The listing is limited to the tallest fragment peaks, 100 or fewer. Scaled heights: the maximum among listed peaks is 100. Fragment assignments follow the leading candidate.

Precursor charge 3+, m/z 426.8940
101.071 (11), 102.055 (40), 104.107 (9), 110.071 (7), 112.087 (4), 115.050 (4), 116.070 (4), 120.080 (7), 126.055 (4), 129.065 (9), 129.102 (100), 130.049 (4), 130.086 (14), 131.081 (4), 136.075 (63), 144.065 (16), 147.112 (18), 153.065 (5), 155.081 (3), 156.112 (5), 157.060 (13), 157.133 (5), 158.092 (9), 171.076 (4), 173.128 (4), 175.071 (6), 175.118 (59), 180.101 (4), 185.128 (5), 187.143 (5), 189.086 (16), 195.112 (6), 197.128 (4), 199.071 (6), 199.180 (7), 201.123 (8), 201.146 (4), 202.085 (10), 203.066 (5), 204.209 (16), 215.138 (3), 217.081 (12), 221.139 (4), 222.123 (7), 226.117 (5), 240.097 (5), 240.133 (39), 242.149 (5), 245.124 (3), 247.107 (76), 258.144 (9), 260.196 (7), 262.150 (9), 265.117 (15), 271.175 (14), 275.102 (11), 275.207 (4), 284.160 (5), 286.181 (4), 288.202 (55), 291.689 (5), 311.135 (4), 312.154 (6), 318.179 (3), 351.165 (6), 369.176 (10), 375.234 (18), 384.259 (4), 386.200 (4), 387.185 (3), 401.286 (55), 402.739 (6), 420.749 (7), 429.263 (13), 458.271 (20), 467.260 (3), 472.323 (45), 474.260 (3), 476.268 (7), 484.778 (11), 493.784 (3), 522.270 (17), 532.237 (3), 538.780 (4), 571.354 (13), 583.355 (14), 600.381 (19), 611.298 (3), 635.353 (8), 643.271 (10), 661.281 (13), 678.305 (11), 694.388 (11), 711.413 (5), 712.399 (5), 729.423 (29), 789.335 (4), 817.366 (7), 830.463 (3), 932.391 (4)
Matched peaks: 175.118 (y1 +R); 288.202 (y2 +I); 401.286 (y3 +L); 201.146 (y3^2); 472.323 (y4 +A); 600.381 (y5 +Q); 729.423 (y6 +E); 429.263 (y7^2 +K); 493.784 (y8^2 +E); 158.092 (y1-NH3); 271.175 (y2-NH3); 384.259 (y3-NH3); 583.355 (y5-NH3); 711.413 (y6-H2O); 712.399 (y6-NH3); 420.749 (y7-NH3^2); 484.778 (y8-H2O^2); 275.102 (b2-H2O); 532.237 (b4-H2O); 661.281 (b5-H2O); 789.335 (b6-H2O); 102.055 (a1); 265.117 (a2); 157.133 (int AL-CO); 185.128 (int AL); 240.133 (int EK-H2O); 258.144 (int EK); 369.176 (int EKE-H2O); 386.200 (int KEQ); 387.185 (int EKE); 101.071 (Q immonium); 112.087 (R-NH3 immonium); 136.075 (Y immonium)
Assignment: EYEKEQALIR
Confidence: 0.99
Modified residues: none
Elemental formula: C56H91N15O19
Explained intensity: 48%
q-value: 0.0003
Protein: Titin (Ttn, A2ASS6)
Residues: 1219-1228
Precursor neutral mass: 1277.660 Da

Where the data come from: The sample was taken from Mus musculus. Enzyme: trypsin. Precursors were fragmented using HCD; instrument: Q Exactive.